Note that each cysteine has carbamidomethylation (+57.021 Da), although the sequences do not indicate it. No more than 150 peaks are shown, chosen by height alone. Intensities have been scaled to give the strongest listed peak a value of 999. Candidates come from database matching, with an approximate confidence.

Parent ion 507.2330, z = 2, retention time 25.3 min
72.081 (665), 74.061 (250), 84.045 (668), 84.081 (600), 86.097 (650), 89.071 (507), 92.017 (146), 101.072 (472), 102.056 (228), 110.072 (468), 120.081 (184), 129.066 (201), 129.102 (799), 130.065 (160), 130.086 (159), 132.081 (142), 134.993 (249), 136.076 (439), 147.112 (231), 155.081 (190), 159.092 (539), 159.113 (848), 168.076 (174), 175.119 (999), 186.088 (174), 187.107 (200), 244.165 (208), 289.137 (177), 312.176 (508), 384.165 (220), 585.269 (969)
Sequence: QGGWGSEHR (95%)
PTMs: none
Molecular formula: C42H60N16O14
Calculated monoisotopic mass: 1012.4475 Da
Bond coverage: 4 of 8
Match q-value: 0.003
Order not fixed by the main ion series: Q1-G2, G3-W4, G5-E7
Annotated peaks: {"84.045": "imm. E-H2O", "101.072": "a1", "102.056": "imm. E", "110.072": "imm. H", "159.092": "imm. W", "168.076": "b2-H2O", "175.119": "y1", "186.088": "b2", "312.176": "y2", "585.269": "y5"}

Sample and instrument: Organism(s): Danio rerio. The sample: material: whole larvae; time: 6 days post fertilization. Protease for the digest: trypsin. Data were collected on Q Exactive.